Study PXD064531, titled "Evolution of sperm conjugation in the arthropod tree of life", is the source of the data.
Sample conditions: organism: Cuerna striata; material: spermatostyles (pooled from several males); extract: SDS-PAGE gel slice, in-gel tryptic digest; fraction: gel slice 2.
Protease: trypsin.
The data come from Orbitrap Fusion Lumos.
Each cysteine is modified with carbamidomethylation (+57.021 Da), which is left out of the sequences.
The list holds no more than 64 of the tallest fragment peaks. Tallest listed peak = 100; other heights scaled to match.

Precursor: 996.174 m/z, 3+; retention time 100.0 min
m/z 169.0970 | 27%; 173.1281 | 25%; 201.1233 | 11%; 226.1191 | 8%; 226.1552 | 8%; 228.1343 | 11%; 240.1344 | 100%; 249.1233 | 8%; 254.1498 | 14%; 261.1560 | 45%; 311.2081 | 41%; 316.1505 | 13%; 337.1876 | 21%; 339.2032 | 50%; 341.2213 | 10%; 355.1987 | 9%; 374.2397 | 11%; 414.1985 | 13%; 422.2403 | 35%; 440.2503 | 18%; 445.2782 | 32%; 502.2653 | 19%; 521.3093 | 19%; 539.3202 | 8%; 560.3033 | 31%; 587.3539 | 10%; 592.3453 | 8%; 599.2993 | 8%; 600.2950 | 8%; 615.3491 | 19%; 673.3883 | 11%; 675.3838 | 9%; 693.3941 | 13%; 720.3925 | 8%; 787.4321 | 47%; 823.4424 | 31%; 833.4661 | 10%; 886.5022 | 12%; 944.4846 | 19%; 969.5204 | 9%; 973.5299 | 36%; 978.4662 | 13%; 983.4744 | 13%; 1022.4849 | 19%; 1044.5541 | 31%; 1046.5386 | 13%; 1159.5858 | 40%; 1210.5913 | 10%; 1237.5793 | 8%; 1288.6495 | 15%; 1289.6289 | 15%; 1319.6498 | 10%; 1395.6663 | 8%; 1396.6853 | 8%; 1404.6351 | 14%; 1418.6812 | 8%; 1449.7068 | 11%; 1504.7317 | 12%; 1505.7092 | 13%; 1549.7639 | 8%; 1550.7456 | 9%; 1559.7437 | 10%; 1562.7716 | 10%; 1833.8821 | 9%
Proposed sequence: TVPAAVPGVTFLSGGQSEEDASVNLDAINK
Confidence: 0.99
Modified residues: none; Elemental formula: C129H208N34O47; Matched intensity: 61%; Cleavages seen: 15 of 29; Protein match: Fructose-bisphosphate aldolase (g.16778, A0A1B6GBI6); Precursor neutral mass: 2985.500 Da
Fragment matches: {"int PAA": 240.1344, "int VPAA": 339.2032, "y_7+": 787.4321, "y_2+": 261.1560, "y_11+": 1159.5858, "y_9+": 973.5299, "b_5-H2O+": 422.2403, "y_4+": 445.2782, "y_5+": 560.3033, "int PA": 169.0970, "a_2+": 173.1281, "b_6-H2O+": 521.3093, "int PGVTF": 502.2653, "int PGVTFL": 615.3491, "b_5+": 440.2503, "y_12+": 1288.6495, "int VPG": 254.1498, "int NLDA": 414.1985, "b_8+": 693.3941, "y_8+": 886.5022, "y_14+": 1504.7317, "int NL": 228.1343, "y_3+": 374.2397, "b_2+": 201.1233, "y_6+": 673.3883, "int PGVT": 355.1987, "b_8-H2O+": 675.3838, "int TF": 249.1233, "b_6+": 539.3202}